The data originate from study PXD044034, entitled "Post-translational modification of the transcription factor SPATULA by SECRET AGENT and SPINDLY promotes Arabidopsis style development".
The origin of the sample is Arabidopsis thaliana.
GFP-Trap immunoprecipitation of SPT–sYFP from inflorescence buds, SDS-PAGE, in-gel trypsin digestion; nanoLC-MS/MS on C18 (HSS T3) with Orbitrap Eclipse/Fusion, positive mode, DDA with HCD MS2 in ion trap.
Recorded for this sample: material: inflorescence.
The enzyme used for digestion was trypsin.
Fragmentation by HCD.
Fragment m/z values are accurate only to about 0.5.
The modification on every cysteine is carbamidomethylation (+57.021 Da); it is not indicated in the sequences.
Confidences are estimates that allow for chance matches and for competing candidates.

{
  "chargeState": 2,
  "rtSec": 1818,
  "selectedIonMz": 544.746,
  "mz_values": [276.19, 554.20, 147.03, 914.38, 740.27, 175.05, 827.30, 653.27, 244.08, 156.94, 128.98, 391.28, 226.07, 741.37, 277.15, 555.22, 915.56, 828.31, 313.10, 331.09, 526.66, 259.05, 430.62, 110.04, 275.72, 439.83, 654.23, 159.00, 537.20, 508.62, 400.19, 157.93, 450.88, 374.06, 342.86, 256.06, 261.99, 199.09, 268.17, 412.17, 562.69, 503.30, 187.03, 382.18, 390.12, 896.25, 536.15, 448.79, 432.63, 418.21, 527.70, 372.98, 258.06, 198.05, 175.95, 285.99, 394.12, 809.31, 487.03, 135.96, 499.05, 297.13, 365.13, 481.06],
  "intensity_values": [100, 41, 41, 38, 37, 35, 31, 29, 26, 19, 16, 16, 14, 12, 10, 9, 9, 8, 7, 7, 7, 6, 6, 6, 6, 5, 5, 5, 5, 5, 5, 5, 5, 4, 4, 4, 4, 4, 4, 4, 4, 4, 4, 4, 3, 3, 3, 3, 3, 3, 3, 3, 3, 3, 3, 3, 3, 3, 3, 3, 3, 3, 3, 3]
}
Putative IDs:
1. SSSSSVYDTR, 99%
Modified residues: none
Share of listed intensity explained: 72%
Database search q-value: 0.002
Measured neutral mass: 1087.477 Da
Stretches of unproven order: T9-R10
Assigned peaks: 276.19 y2, 554.20 y4, 147.03 a2, 914.38 y8, 740.27 y6, 175.05 y1 or b2, 827.30 y7, 653.27 y5, 244.08 b3-H2O, 156.94 b2-H2O, 391.28 y3, 741.37 y6+i, 555.22 y4+i, 915.56 y8+i, 828.31 y7+i, 331.09 b4-H2O, 259.05 y2-NH3, 654.23 y5+i, 537.20 y4-NH3, 261.99 b3, 258.06 y2-H2O, 809.31 y7-H2O, 135.96 Y immonium